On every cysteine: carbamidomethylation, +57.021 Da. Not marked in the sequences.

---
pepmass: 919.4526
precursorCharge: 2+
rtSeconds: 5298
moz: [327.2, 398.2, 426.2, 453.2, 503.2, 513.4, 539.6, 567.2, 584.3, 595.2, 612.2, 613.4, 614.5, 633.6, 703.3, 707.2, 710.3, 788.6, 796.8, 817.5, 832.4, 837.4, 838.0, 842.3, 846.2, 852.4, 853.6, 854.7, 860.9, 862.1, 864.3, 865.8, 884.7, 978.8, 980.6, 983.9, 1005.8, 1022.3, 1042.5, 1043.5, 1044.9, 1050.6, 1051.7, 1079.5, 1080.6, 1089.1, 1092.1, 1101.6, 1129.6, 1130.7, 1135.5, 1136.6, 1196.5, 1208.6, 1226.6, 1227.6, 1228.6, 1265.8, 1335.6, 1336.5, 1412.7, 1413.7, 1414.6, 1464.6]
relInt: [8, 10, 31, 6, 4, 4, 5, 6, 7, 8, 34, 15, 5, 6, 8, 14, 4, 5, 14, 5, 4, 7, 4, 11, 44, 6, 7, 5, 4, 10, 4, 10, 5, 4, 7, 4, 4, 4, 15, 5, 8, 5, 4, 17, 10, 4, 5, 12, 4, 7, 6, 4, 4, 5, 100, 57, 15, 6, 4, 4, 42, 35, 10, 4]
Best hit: DPNVWPSPEIAEKQVE (near certain, 99%)
PTMs: none
Monoisotopic mass: 1836.8894 Da
Mass error: +0.7 ppm
Share of listed intensity explained: 67%
Bond coverage: 11 of 15
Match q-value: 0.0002
From protein: Uncharacterized HTH La-type RNA-binding protein C1527.03 (SPAC1527.03, Q9P6K0)
Taxon: Schizosaccharomyces pombe
Order taken from the database: P2-N3, P8-E9, A11-E12, K13-Q14
Peak assignments: y(4) = 503.2, y(6) = 703.3, y(9) = 1042.5, y(10) = 1129.6, y(11) = 1226.6, y(12) = 1412.7, y(12)++ = 707.2, y(15)++ = 862.1, b(3) = 327.2, b(4) = 426.2, b(5) = 612.2, b(9) = 1022.3, b(10) = 1135.5, b(12) = 1335.6, b(14)++ = 796.8, b(15)++ = 846.2, y(11)-H2O = 1208.6, b(5)-NH3 = 595.2, a(4) = 398.2, a(5) = 584.3, b(5) M+1 = 613.4, y(9) M+1 = 1043.5, b(10) M+1 = 1136.6, y(11) M+1 = 1227.6, b(12) M+1 = 1336.5, y(12) M+1 = 1413.7

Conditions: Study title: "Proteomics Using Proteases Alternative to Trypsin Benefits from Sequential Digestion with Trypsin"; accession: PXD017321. The material is from Schizosaccharomyces pombe OY26. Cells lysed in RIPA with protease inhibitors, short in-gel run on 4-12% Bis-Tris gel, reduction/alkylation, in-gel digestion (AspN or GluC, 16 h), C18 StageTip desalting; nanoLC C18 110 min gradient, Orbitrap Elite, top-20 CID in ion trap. Conditions of this sample: strain: oy26; material: whole cell lysate; extract: in-gel digest with AspN. Protein digestion was performed with Asp-N. Instrument: LTQ Orbitrap Elite, CID. Fragment m/z values are accurate only to about 0.5.